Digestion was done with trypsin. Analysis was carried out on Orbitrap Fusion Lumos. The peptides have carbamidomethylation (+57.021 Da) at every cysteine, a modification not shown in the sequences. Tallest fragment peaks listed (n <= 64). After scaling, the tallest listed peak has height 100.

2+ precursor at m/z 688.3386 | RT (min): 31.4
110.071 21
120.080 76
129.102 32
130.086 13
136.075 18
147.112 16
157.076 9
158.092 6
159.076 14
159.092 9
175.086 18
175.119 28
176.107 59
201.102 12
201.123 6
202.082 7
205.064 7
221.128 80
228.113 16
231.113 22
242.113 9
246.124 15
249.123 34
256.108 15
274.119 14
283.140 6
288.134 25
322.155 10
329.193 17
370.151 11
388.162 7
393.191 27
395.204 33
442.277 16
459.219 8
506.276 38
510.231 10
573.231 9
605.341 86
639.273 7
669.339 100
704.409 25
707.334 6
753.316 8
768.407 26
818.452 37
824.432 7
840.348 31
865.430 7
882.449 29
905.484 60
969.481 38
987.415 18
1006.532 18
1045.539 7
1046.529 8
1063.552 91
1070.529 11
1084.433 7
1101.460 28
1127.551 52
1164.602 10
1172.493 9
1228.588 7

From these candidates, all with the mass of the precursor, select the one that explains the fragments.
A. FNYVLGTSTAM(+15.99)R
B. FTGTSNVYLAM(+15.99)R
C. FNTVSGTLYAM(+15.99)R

Result: B, FTGTSNVYLAM(+15.99)R.

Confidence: 99%
Peak annotations: 120.080 immonium F; 136.075 immonium Y; 158.092 y1-NH3; 159.076 internal-TG; 175.119 y1; 202.082 internal-SN; 221.128 a2; 231.113 b2-H2O; 249.123 b2; 288.134 b3-H2O; 322.155 y2; 329.193 y3-CH4SO; 393.191 y3; 442.277 y4-CH4SO; 506.276 y4; 605.341 y5-CH4SO; 669.339 y5; 704.409 y6-CH4SO; 707.334 b7; 768.407 y6; 818.452 y7-CH4SO; 865.430 y7-NH3; 882.449 y7; 905.484 y8-CH4SO; 969.481 y8; 1006.532 y9-CH4SO; 1063.552 y10-CH4SO; 1070.529 y9; 1127.551 y10; 1164.602 y11-CH4SO; 1228.588 y11